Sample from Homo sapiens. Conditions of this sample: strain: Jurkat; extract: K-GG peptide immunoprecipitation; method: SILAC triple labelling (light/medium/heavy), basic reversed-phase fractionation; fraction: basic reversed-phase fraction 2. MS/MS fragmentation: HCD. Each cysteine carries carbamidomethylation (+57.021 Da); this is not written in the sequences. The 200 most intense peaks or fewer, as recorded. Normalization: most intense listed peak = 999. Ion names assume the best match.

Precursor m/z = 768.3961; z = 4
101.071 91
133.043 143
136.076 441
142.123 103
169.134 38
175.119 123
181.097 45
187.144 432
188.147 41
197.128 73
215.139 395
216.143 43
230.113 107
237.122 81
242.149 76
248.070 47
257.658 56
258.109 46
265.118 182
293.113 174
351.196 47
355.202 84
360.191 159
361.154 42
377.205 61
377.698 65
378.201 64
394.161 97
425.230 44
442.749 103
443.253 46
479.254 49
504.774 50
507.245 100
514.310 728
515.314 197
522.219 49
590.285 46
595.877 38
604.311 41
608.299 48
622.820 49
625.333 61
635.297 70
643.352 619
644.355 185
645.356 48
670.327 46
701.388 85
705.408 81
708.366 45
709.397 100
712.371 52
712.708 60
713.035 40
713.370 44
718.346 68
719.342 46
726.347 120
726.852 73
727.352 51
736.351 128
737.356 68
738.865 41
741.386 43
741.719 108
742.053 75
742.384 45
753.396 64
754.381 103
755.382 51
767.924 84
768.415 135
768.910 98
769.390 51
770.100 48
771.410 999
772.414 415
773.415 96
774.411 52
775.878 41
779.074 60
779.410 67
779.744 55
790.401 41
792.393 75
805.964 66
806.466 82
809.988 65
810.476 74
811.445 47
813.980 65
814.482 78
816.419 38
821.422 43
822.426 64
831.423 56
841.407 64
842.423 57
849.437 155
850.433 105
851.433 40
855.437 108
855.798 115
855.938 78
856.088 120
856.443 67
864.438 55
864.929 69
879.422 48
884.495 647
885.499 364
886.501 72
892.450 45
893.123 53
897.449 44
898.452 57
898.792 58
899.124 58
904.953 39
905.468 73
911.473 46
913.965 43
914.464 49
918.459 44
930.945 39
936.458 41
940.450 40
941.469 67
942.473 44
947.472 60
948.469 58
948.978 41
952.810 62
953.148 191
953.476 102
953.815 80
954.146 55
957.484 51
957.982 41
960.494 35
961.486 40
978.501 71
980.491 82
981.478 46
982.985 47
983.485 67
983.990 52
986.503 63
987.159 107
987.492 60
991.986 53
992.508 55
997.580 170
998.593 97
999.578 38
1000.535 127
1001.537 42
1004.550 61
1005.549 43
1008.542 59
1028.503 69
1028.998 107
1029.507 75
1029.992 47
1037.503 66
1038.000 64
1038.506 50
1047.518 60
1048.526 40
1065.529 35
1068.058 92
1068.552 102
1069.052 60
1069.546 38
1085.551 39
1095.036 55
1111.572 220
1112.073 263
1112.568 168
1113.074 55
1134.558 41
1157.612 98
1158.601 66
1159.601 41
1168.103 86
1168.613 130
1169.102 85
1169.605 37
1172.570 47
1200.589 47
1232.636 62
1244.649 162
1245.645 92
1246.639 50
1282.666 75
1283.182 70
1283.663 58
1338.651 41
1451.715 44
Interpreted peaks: immonium Q (101.071), immonium C(cam) (133.043), immonium Y (136.076), a2 (187.144), a2 M+1 (188.147), b2-H2O (197.128), b2 (215.139), b2 M+1 (216.143), int. TQ (230.113), int. TY-CO (237.122), int. QI (242.149), int. SC (248.070), y4++ (257.658), int. QE (258.109), int. TY (265.118), int. YE (293.113), b3-H2O (360.191), int. SCI (361.154), y6-H2O++ (377.205), y6-NH3++ (377.698), y6-NH3++ M+1 (378.201), int. TYE (394.161), y7++ (442.749), y7++ M+1 (443.253), b4 (507.245), y4 (514.310), y4 M+1 (515.314), int. YETQ (522.219), b5-H2O (590.285), b5 (608.299), y10++ (622.820), y5-H2O (625.333), y5 (643.352), y5 M+1 (644.355), y5 M+2 (645.356), y18+++ (712.371), y18+++ M+1 (712.708), b6-H2O (718.346), b6 (736.351), b6 M+1 (737.356), y19+++ (741.386), y19+++ M+1 (741.719), y19+++ M+2 (742.053), y19+++ M+3 (742.384), y6-H2O (753.396), y6-NH3 (754.381), y6-NH3 M+1 (755.382), y6 (771.410), y6 M+1 (772.414), y6 M+2 (773.415), y20+++ (779.074), y20+++ M+1 (779.410), y20+++ M+2 (779.744), b7-H2O (831.423), b7 (849.437), b7 M+1 (850.433), b7 M+2 (851.433), y22+++ (855.437), b15++ (864.438), y7 (884.495), y7 M+1 (885.499), y7 M+2 (886.501), y23+++ (898.452), y23+++ M+1 (898.792), y23+++ M+2 (899.124), b16-H2O++ (904.953), b16-NH3++ (905.468), b16++ (913.965), b16++ M+1 (914.464), b8-H2O (918.459), b8 (936.458), y16++ (941.469), y24+++ (952.810), y24+++ M+1 (953.148), y24+++ M+2 (953.476), y24+++ M+3 (953.815), b17++ (957.484), b17++ M+1 (957.982), y25+++ (986.503), y8 (997.580), b18-H2O++ (1028.503), b18-NH3++ (1028.998), b18-NH3++ M+1 (1029.507), b18++ (1037.503), b18++ M+1 (1038.000), b18++ M+2 (1038.506), y18++ (1068.058), y18++ M+1 (1068.552), y18++ M+2 (1069.052), y18++ M+3 (1069.546), y19++ (1111.572), y19++ M+1 (1112.073), y19++ M+2 (1112.568), y19++ M+3 (1113.074), y9 (1157.612), y20++ (1168.103), y20++ M+1 (1168.613), y10 (1244.649), y10 M+1 (1245.645), y10 M+2 (1246.639), y22++ (1282.666)
Best hit: ITYETQISPRPQPESVSCILQEPKRN
Confidence: 99%
PTMs: only the fixed ones; Molecular formula: C132H216N38O44S; Calculated mass: 3069.5553 Da; From protein: Inhibitor of nuclear factor kappa-B kinase subunit beta (IKBKB, O14920); Species: Homo sapiens; Measured neutral mass: 3069.555 Da